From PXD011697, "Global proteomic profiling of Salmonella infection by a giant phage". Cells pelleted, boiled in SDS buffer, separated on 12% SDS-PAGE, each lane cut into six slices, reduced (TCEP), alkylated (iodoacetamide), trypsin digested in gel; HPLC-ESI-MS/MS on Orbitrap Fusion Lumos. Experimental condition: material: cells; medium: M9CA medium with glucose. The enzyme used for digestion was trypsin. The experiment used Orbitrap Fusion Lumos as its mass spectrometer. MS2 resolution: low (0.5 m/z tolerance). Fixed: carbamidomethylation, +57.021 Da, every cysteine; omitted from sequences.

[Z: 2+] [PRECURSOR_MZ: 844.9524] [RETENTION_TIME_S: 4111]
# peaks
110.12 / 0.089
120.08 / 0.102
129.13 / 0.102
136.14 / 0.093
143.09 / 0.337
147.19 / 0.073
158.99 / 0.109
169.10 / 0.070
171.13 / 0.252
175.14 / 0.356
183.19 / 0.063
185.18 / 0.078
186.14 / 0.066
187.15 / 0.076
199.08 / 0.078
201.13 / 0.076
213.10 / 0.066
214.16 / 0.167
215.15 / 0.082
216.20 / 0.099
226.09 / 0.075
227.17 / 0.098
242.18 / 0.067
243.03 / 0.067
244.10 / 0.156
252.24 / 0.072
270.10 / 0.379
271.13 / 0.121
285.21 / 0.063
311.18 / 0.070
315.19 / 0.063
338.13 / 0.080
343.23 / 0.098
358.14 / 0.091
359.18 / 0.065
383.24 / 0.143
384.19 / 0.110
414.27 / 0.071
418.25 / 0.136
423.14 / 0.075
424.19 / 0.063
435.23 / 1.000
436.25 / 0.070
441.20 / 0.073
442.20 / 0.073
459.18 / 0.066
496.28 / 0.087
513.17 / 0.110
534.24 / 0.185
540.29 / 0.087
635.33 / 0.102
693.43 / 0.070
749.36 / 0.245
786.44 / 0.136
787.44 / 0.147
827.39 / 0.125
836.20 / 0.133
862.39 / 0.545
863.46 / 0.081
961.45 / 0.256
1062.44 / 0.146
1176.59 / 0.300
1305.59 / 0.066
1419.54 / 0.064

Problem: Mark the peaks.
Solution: 175.14 [y1], 338.13 [y2], 435.23 [y3], 534.24 [y4], 635.33 [y5], 749.36 [y6], 862.39 [y7], 961.45 [y8], 1062.44 [y9], 1176.59 [y10], 1305.59 [y11], 1419.54 [y12], 171.13 [b2], 270.10 [b3], 384.19 [b4], 513.17 [b5], 827.39 [b8], 418.25 [y3-NH3], 252.24 [b3-H2O], 496.28 [b5-NH3], 143.09 [a2], 242.18 [a3], 836.20 [p-H2O^2], 136.14 [immonium Y], 436.25 [y3+i], 863.46 [y7+i]

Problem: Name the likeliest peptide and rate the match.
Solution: GIVNENTVLNTVPYR (firm)

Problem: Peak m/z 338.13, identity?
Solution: For m/z 338.13, the assignment is y2: the last 2 residues (YR), charge 1+.